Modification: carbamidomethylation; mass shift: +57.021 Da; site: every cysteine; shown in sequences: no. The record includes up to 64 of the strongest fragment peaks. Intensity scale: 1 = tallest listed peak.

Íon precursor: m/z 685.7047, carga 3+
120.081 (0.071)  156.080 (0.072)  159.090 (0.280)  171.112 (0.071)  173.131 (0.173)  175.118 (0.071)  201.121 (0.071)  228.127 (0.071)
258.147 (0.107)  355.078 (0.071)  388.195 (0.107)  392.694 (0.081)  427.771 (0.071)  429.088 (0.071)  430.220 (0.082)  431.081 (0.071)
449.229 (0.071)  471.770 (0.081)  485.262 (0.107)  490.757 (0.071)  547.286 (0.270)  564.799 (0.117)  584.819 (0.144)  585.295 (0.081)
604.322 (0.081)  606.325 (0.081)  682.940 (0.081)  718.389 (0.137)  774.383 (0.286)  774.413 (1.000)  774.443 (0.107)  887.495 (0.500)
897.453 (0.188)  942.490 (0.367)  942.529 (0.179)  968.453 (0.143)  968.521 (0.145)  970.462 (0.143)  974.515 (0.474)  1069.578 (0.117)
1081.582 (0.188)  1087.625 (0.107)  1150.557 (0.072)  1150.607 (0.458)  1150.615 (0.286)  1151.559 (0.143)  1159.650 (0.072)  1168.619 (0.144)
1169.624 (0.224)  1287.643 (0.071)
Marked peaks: y1 at 175.118; y5 at 547.286; y8 at 774.413; y9 at 887.495; y10 at 974.515; y11 at 1087.625; b7 2+ at 392.694; b8 at 897.453; b8 2+ at 449.229; b9 at 968.521; b10 at 1081.582; b11 at 1168.619; b11 2+ at 584.819; y11-H2O at 1069.578; b6-H2O at 606.325; b11-H2O at 1150.607; b11-NH3 at 1151.559; internal-IG at 171.112; internal-LS-CO at 173.131; internal-LS at 201.121; internal-SIG at 258.147
Best match: LAARPDCLALSIGGLTAAER (0.90)
PTMs: only the fixed ones
Chemical formula: C87H151N27O28S
Calculated mass: 2054.0943 Da
Precursor error: -1.0 ppm
Matched intensity: 56%
Bond coverage: 8 of 19
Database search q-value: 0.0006
Neutral mass: 2054.092 Da

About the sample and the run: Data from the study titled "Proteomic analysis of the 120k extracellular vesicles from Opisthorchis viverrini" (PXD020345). Biological source: Opisthorchis viverrini. Recorded for this sample: material: 120k extracellular vesicles from adult worm excretory/secretory products; medium: RPMI 1640 with 1% glucose; extract: intravesicular cargo proteins (sonication release); fraction: gel slice 4. Digest: trypsin. Instrument = TripleTOF 6600.